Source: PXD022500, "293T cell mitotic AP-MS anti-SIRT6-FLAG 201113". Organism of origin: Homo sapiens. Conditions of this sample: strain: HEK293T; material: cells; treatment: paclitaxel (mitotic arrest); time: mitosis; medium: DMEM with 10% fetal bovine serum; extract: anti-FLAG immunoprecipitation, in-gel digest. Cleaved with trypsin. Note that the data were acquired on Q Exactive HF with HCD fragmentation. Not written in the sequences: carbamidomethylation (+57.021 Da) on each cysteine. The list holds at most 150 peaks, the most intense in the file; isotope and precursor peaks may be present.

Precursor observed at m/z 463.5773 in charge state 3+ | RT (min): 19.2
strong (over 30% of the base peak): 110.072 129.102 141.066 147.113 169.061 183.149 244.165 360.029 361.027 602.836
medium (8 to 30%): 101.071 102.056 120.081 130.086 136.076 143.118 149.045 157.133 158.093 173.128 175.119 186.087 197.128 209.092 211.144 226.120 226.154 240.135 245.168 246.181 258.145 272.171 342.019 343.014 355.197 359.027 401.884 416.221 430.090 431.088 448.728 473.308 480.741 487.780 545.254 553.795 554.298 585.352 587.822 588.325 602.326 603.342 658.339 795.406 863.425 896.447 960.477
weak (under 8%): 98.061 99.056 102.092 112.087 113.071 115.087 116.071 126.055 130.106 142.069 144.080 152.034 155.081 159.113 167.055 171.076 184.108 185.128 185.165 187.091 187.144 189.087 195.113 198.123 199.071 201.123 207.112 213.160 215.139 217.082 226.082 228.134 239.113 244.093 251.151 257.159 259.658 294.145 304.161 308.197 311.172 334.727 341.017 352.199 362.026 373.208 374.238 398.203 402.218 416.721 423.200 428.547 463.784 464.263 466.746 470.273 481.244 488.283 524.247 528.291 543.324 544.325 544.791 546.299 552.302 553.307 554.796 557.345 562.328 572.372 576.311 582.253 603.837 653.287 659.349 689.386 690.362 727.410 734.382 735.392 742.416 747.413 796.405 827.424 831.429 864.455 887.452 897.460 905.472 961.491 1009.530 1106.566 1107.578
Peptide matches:
* ANPPITHLGDEPK | 0.99
Modifications: none
Formula: C61H97N17O20
Error: +0.4 ppm
Intensity explained: 36%
Cleavages seen: 10 of 12
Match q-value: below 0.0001
Order not shown by the fragments: A1-N2, G9-D10
Interpreted peaks: 147.113 = y1 +K; 244.165 = y2 +P; 373.208 = y3 +E; 545.254 = y5 +GD; 658.339 = y6 +L; 795.406 = y7 +H; 398.203 = y7++; 896.447 = y8 +T; 448.728 = y8++; 1009.530 = y9 +I; 553.795 = y10++ +P; 602.326 = y11++ +P; 401.884 = y11+++; 186.087 = b2 +AN; 129.102 = y1-H2O; 130.086 = y1-NH3; 226.154 = y2-H2O; 355.197 = y3-H2O; 544.791 = y10-H2O++; 169.061 = b2-NH3; 576.311 = b6-H2O; 158.093 = a2; 308.197 = PPI internal; 352.199 = ITH internal; 423.200 = HLGD internal; 102.056 = Imm-E; 110.072 = Imm-H; 130.106 = y1-H2O isotope; 187.091 = b2 isotope; 245.168 = y2 isotope; 402.218 = y11+++ isotope; 554.298 = y10++ isotope; 554.796 = y10++ 2nd isotope; 796.405 = y7 isotope